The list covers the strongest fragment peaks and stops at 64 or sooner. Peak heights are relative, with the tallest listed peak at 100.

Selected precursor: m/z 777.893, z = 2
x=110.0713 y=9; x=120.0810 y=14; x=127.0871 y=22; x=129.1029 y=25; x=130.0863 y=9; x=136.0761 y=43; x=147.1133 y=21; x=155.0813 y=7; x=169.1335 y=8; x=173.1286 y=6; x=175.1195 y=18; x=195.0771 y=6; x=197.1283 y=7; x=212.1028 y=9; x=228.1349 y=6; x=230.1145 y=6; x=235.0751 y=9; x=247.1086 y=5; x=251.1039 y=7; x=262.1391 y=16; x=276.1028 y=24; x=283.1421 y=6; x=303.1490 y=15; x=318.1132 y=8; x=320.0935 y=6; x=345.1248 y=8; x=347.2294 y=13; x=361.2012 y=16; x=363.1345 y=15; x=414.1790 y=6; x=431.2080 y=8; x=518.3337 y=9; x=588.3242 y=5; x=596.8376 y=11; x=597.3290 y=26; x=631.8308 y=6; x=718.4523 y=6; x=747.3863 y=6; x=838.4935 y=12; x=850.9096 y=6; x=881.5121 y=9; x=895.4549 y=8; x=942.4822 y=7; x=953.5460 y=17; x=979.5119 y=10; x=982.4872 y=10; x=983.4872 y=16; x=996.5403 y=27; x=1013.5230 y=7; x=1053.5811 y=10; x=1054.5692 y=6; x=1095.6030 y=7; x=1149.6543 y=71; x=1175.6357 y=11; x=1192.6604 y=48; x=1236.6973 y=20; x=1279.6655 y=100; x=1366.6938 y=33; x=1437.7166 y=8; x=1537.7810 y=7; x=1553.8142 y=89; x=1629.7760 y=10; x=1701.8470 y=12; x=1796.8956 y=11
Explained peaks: y(1) 147.11; y(3) 347.23; y(4) 518.33; y(6) 718.45; y(7) 881.51; y(8) 996.54; y(9) 1095.60; y(10) 1192.66; y(10)^2+ 596.84; b(3) 276.10; b(4) 363.13; y(1)-H2O 129.10; y(1)-NH3 130.09; y(8)-NH3 979.51; y(10)-NH3 1175.64; y(10)-NH3^2+ 588.32; y(11)-NH3^2+ 631.83; b(3)-CH4SO 212.10; b(4)-H2O 345.12; immonium Y 136.08
Candidate sequences:
* AGM[Oxidation]SPVDYTVK[Carbamyl]SLK: probable, 90%
PTMs: oxidation on M3 and carbamylation on K11
Theoretical neutral mass: 1553.7759 Da
Matched intensity: 31%
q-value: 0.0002

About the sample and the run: The sample analysed here came from Enterobacter cloacae. The study tests whether the membrane-permeabilizing enhancer NV716 lets oxadiazolone (OX) and cyclipostin/cyclophostin (CyC) inhibitors act on Enterobacter cloacae. It identifies their protein targets by click-chemistry activity-based protein profiling. Cultures were treated with alkyne probes iBPyneOX or CyC32yne plus NV716, or DMSO plus NV716 as the control. Biotin-clicked proteins were enriched on streptavidin and compared by label-free quantification. Recorded for this sample: strain: ATCC 23355; material: cell lysate; extract: streptavidin enrichment of click-labelled proteins. Proteins were proteolysed with trypsin. Mass spectrometer: Q Exactive Plus. Fragment peaks have been charge-reduced to 1+ wherever their charge could be determined.